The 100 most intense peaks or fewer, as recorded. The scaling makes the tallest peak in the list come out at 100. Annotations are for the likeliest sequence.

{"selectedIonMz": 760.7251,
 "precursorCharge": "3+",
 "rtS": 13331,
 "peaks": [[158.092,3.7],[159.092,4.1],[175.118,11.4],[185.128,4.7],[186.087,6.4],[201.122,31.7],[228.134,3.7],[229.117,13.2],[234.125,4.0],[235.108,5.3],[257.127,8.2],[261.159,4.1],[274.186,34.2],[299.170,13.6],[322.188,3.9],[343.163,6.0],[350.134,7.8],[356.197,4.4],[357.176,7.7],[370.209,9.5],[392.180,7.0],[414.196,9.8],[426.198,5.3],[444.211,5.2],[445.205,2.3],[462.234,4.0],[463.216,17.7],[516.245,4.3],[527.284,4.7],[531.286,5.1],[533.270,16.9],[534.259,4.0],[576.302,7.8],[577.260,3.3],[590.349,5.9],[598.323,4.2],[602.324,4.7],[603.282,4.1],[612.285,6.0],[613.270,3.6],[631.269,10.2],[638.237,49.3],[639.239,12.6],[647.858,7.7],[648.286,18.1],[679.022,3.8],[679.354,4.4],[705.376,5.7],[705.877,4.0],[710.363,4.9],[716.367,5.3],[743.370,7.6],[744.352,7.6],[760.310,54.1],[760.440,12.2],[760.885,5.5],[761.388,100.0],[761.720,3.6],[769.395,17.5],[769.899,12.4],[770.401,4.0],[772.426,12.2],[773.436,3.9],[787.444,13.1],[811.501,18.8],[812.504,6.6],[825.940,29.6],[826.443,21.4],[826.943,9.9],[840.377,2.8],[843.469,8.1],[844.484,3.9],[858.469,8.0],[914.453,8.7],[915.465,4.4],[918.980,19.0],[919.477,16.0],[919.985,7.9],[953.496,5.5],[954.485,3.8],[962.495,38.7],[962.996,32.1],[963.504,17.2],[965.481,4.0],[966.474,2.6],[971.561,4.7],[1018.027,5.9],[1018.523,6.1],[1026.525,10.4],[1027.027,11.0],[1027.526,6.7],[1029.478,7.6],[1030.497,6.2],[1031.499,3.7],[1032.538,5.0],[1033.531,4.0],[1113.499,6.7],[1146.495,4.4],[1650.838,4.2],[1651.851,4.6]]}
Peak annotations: 175.118 [y1], 274.186 [y2], 811.501 [y7], 590.349 [y10²⁺], 647.858 [y11²⁺], 705.376 [y12²⁺], 769.395 [y13²⁺], 825.940 [y14²⁺], 918.980 [y15²⁺], 962.495 [y16²⁺], 1026.525 [y17²⁺], 229.117 [b2], 357.176 [b3], 444.211 [b4], 743.370 [b6], 158.092 [y1-NH3], 953.496 [y16-H2O²⁺], 426.198 [b4-H2O], 201.122 [a2], 159.092 [Imm-W], 705.877 [y12²⁺ isotope], 769.899 [y13²⁺ isotope], 770.401 [y13²⁺ 2nd isotope], 812.504 [y7 isotope], 826.443 [y14²⁺ isotope], 826.943 [y14²⁺ 2nd isotope], 919.477 [y15²⁺ isotope], 919.985 [y15²⁺ 2nd isotope], 962.996 [y16²⁺ isotope], 963.504 [y16²⁺ 2nd isotope], 1027.027 [y17²⁺ isotope], 1027.526 [y17²⁺ 2nd isotope]
Leading candidate: DLQSWLQDDRPDPLLVDVR (prob. 99%)
Intensity explained: 41% | Backbone bonds with an ion: 11 of 18 | Observed mass: 2279.153 Da | Order not fixed by the main ion series: D1-L2, R10-D12, P13-D17

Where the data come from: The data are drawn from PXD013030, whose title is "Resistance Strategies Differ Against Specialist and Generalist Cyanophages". The sample: organism: Synechococcus; treatment: cyanophage infection. Enzymatic digestion was performed using trypsin. Fragmentation was carried out by HCD, with Q Exactive as the instrument.